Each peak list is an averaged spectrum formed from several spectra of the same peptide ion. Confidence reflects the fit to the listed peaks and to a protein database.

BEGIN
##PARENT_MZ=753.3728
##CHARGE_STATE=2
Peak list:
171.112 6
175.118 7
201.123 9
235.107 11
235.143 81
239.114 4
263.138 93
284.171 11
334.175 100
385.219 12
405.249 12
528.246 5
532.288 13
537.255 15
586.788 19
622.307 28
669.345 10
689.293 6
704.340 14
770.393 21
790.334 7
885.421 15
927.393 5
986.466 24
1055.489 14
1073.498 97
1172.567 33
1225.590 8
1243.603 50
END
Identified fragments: 171.11 [internal AV]; 235.11 [internal YA]; 235.14 [a2+]; 239.11 [internal TH]; 263.14 [b2+]; 284.17 [y2+]; 334.18 [b3+]; 385.22 [y3+]; 528.25 [y9-H2O++]; 532.29 [y4+]; 537.26 [y9++]; 586.79 [y10++]; 622.31 [y11++]; 669.35 [y5+]; 770.39 [y6+]; 885.42 [y7+]; 986.47 [y8+]; 1055.49 [y9-H2O+]; 1073.50 [y9+]; 1172.57 [y10+]; 1225.59 [y11-H2O+]; 1243.60 [y11+]
Top candidate: VYAVSTDTHFTHK [0.99]
Mods: none; Chemical formula: C68H100N18O21; Explained intensity: 92%; Order not fixed by the main ion series: V1-Y2, H12-K13

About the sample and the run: The sample was taken from Escherichia coli. The fragmentation method was HCD.